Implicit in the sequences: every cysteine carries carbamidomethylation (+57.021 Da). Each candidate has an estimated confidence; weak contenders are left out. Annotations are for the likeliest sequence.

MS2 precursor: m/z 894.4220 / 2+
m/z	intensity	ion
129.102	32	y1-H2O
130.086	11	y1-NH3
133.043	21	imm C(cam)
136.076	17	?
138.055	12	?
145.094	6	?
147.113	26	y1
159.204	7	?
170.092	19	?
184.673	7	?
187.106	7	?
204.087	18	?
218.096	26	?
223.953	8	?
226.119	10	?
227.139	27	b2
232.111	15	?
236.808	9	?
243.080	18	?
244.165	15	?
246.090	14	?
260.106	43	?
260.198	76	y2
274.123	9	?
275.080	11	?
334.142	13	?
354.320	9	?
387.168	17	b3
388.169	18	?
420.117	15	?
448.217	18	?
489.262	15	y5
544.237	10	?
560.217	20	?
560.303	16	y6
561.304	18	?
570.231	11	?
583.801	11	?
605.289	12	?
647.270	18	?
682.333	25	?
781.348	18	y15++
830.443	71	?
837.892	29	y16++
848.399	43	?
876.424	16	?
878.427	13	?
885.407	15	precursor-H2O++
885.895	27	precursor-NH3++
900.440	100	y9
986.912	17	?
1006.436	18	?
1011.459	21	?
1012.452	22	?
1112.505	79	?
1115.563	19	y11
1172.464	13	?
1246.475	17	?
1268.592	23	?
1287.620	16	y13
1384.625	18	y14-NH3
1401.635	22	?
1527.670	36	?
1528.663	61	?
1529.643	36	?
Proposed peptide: [Acetyl]-ALCNGDSKPENAGGDLK
Est. probability: 0.99
Also possible: -
Molecular formula: C72H118N22O29S; Theoretical neutral mass: 1786.8156 Da; Matched intensity: 33%; Bonds covered: 10 of 16; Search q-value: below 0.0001

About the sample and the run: Sample species: Mus musculus. Sample conditions: material: brain tryptic digest; dose: 100 ng peptide injected. The protease here was trypsin. Data were collected with HCD fragmentation on Q Exactive.